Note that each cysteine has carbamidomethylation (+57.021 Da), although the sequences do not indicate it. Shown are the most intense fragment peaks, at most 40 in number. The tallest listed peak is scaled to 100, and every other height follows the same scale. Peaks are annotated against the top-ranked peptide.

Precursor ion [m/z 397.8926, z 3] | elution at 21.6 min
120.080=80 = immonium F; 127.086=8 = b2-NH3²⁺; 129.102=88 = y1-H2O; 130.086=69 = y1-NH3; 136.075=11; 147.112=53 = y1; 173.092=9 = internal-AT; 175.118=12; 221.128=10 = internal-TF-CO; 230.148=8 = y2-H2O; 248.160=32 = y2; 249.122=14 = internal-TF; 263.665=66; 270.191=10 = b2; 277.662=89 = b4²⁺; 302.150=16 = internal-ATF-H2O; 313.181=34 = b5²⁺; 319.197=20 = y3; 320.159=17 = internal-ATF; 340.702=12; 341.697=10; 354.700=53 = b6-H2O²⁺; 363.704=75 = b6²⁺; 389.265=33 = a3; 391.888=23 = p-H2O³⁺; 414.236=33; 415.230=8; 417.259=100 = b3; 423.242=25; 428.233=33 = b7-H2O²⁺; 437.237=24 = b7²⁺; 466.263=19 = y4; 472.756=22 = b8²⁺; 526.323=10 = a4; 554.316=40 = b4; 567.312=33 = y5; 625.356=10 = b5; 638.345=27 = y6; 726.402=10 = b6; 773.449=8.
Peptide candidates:
- RLFHATFATK (99%)
Theoretical neutral mass: 1190.6560 Da
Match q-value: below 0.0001
Protein: Probable enoyl-CoA hydratase, mitochondrial (ech-6, P34559)
Residues: 259-268
Organism: Caenorhabditis elegans
Neutral mass: 1190.656 Da

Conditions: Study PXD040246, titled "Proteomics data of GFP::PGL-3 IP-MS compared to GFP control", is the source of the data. The sample under study is from Caenorhabditis elegans. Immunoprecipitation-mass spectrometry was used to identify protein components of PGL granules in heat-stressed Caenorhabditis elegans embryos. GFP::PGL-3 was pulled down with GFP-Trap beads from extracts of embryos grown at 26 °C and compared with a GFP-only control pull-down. The sample: material: embryos; treatment: heat stress (26 °C); extract: GFP-Trap immunoprecipitation. Peptides were generated by digestion with trypsin. Spectra from Orbitrap Exploris 480, fragmentation method HCD.